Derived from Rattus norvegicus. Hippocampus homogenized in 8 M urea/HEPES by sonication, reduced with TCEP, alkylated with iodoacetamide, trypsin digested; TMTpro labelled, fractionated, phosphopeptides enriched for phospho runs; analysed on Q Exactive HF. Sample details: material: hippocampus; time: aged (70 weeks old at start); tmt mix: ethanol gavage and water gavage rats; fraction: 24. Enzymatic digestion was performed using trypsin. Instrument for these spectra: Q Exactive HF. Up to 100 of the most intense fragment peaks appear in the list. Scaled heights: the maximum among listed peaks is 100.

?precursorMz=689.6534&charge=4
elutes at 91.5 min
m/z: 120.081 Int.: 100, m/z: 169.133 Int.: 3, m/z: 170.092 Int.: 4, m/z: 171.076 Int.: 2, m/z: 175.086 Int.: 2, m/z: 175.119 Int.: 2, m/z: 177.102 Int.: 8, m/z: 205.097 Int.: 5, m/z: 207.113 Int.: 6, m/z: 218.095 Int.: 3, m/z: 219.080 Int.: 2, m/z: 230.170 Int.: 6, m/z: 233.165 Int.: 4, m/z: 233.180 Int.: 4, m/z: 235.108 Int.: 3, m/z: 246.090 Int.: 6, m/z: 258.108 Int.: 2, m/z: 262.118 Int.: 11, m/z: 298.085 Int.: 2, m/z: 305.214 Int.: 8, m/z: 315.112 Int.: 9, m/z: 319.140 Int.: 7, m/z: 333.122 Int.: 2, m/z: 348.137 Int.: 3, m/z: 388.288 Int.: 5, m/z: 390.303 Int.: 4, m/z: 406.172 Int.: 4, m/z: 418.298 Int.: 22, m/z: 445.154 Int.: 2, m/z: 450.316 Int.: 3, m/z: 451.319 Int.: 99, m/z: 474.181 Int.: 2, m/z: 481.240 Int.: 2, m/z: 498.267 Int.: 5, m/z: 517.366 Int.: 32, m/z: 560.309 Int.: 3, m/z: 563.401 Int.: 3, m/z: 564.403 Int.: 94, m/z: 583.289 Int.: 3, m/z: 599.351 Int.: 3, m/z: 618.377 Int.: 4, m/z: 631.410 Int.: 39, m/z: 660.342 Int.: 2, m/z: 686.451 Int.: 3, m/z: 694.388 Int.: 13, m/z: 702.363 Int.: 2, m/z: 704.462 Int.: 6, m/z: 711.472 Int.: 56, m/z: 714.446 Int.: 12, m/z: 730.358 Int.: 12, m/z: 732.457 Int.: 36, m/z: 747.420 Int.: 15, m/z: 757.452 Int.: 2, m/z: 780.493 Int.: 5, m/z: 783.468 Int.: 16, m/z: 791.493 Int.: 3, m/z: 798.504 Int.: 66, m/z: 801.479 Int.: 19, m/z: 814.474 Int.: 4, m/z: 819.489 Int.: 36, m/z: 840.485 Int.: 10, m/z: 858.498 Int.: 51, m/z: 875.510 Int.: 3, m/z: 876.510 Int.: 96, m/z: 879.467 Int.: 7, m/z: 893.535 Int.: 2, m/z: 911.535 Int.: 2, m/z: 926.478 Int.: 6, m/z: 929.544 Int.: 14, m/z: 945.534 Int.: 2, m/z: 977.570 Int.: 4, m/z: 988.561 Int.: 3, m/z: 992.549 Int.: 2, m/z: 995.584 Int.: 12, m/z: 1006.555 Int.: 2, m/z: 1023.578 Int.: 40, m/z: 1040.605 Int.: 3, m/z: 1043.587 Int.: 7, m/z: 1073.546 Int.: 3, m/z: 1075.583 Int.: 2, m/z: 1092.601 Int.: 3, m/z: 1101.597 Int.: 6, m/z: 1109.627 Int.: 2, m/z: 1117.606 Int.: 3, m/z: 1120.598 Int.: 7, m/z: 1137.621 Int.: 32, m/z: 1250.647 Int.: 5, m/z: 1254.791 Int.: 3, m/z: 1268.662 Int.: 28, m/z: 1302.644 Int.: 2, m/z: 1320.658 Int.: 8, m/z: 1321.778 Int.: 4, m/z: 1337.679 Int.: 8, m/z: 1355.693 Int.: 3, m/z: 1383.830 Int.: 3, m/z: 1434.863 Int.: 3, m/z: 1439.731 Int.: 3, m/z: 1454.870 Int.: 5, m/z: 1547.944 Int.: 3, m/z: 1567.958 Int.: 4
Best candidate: [TMTpro]-ALEELQEALAEK[TMTpro]EELK[TMTpro] (prob. 0.95)
Formula: C104[13C]21H210N22[15N]6O39 | Monoisotopic mass: 2754.5837 Da | Error: +0.3 ppm | Backbone bonds with an ion: 10 of 15 | Neutral mass: 2754.584 Da | Order not shown by the fragments: A1-E3, L5-Q6, K12-E14
Labelled peaks: cleaved tag 305.214, y1 451.319, y2 564.403, b3 618.377, b4 747.420, y10-H2O²⁺ 875.510, b6 988.561, b7 1117.606, y5 1254.791, y6 1383.830, y7 1454.870, y8 1567.958
Likely co-fragmented peptide: [TMTpro]-LVNTSGFNMSFLK[TMTpro] (3+), giving b2 517.366, b3 631.410, y3 711.472, b4 732.457, y4 798.504, b5 819.489, b6 876.510, y5 929.544, b7 1023.578, y6 1043.587, b8 1137.621, b9 1268.662, b10 1355.693